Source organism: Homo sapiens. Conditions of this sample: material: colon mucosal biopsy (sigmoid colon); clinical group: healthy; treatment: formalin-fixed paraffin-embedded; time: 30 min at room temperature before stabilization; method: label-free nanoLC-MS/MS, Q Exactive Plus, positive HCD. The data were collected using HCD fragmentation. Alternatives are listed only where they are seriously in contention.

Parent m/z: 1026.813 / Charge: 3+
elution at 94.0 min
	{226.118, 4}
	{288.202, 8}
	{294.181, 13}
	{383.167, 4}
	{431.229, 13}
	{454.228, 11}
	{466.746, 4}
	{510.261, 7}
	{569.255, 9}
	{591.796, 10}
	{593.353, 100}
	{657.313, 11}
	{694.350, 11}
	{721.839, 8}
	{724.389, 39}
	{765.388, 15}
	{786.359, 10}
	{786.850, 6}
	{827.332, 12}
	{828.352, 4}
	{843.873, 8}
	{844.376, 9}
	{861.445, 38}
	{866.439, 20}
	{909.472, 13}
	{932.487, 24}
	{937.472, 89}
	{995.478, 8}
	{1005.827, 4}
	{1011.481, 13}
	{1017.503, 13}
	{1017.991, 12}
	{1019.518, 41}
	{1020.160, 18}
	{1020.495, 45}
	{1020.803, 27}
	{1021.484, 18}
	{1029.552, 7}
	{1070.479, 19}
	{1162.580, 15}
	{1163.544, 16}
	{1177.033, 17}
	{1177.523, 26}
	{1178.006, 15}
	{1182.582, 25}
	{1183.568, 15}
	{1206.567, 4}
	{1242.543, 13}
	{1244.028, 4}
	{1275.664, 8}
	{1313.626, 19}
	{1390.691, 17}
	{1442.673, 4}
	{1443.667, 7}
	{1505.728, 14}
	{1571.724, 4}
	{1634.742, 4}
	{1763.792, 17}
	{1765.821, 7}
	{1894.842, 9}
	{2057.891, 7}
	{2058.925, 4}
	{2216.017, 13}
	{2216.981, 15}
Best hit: (+42.01)-DRAPLTATAPQLDDEEMYSAHMPAHLR
Confidence in the match: fairly confident, 90%
Calculated mass: 3077.4335 Da; Neutral mass: 3077.417 Da
Peak assignments:
226.118	int PQ
288.202	y2+
431.229	y7++
454.228	int PQLD
466.746	y8++
510.261	y9++
569.255	int PQLDD
591.796	y10++
593.353	y5+
657.313	y11++
721.839	y12++
724.389	y6+
786.359	y13++
843.873	y14++
844.376	y14++ 13C
861.445	y7+
932.487	y8+
1019.518	y9+
1020.803	p-H2O+++
1070.479	y18++
1182.582	y10+
1313.626	y11+
1442.673	y12+
1443.667	b26-H2O++
1571.724	y13+
1765.821	b16+